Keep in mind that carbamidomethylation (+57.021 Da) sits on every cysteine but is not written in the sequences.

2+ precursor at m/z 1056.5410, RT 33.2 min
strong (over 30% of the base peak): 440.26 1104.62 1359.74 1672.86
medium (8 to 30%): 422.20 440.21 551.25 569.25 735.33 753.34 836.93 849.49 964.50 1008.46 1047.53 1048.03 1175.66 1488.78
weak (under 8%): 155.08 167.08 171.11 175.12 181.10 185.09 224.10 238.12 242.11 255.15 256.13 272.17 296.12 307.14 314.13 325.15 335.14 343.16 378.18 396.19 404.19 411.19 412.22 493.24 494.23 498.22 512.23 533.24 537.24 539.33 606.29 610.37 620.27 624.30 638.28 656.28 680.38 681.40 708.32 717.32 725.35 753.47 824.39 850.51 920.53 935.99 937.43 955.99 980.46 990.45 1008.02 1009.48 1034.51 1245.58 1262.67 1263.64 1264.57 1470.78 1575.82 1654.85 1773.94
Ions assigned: y1 +R = 175.12, y2 +P = 272.17, y4 +PA = 440.26, y5 +V = 539.33, y6 +A = 610.37, y7 +A = 681.40, y9 +PA = 849.49, y10 +A = 920.53, y12 +PS = 1104.62, y13 +A = 1175.66, y15 +PS = 1359.74, y15++ = 680.38, y16 +E = 1488.78, y17 +S = 1575.82, y18 +P = 1672.86, y18++ = 836.93, y20++ +PT = 935.99, y21++ +G = 964.50, y22++ +S = 1008.02, b2 +PS = 185.09, b3 +G = 242.11, b5 +PT = 440.21, b7 +PS = 624.30, b8 +E = 753.34, b10 +PS = 937.43, b11 +A = 1008.46, y2-NH3 = 255.15, y16-H2O = 1470.78, y18-H2O = 1654.85, y21-NH3++ = 955.99, b2-H2O = 167.08, b3-H2O = 224.10, b5-H2O = 422.20, b7-H2O = 606.29, b8-H2O = 735.33, b11-H2O = 990.45, b14-H2O = 1245.58, a5 = 412.22, a8 = 725.35, a11 = 980.46, precursor-H2O++ = 1047.53, precursor-NH3++ = 1048.03, GP internal = 155.08, AV internal = 171.11, GPT-H2O internal = 238.12, GPT internal = 256.13, PSE-H2O internal = 296.12, PSE internal = 314.13, SGPT internal = 343.16, PSEP internal = 411.19, PSEPS internal = 498.22, PTPSE internal = 512.23, PSEPSA internal = 569.25
Assignment: PSGPTPSEPSAPSAPAAAVPAPR (prob. 99%)
Modifications: none | Formula: C92H146N26O31 | Error: +1.3 ppm | Cleavages seen: 17 of 22 | Protein: Heparan sulfate glucosamine 3-O-sulfotransferase 2 (HS3ST2, Q9Y278) | Position in protein: 75-97 | Taxon: Homo sapiens | Observed mass: 2111.067 Da

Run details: Species sampled: Homo sapiens. Frag. method: HCD.